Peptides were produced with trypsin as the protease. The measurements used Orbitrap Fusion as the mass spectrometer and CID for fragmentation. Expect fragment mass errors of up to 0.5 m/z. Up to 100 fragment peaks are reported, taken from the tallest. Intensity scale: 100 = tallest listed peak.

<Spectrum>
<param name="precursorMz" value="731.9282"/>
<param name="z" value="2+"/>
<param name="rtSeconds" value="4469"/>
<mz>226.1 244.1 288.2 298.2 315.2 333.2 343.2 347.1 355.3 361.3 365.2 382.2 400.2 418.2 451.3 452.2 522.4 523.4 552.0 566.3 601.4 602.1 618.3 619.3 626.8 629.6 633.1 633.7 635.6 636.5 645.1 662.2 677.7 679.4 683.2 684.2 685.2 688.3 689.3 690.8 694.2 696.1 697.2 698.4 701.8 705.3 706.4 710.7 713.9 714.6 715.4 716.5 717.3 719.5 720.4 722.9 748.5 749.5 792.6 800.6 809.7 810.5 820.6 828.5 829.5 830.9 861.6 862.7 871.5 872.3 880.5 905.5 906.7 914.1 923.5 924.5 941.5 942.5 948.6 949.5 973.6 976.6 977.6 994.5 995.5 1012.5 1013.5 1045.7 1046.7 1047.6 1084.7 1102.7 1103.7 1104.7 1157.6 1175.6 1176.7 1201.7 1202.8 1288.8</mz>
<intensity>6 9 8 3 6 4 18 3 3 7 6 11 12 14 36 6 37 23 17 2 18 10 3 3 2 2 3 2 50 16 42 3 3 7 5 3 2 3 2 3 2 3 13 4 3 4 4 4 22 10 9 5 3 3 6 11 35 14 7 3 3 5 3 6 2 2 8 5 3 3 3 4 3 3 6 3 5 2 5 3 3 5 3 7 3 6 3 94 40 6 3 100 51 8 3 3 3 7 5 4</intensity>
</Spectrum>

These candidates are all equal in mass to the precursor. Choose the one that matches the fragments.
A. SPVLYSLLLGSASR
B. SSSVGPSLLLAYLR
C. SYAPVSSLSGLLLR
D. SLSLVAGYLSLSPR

The peptide is SSSVGPSLLLAYLR (B). How many b and y ions match? 5 for A, 24 for B, 6 for C and 6 for D.

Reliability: confident
Fragment assignments:
244.1: b3-H2O
288.2: y2
333.2: a4
343.2: b4-H2O
361.3: b4
400.2: b5-H2O
418.2: b5
451.3: y3
452.2: y3 isotope
522.4: y4
552.0: y10++
601.4: y11++
635.6: y5
636.5: y5 isotope
645.1: y12++
722.9: p-H2O++
748.5: y6
749.5: y6 isotope
810.5: b9-H2O
828.5: b9
829.5: b9 isotope
861.6: y7
862.7: y7 isotope
923.5: b10-H2O
924.5: b10-H2O isotope
941.5: b10
942.5: b10 isotope
948.6: y8
949.5: y8 isotope
994.5: b11-H2O
995.5: b11-H2O isotope
1012.5: b11
1013.5: b11 isotope
1045.7: y9
1046.7: y9 isotope
1084.7: y10-H2O
1102.7: y10
1103.7: y10 isotope
1157.6: b12-H2O
1175.6: b12
1176.7: b12 isotope
1201.7: y11
1202.8: y11 isotope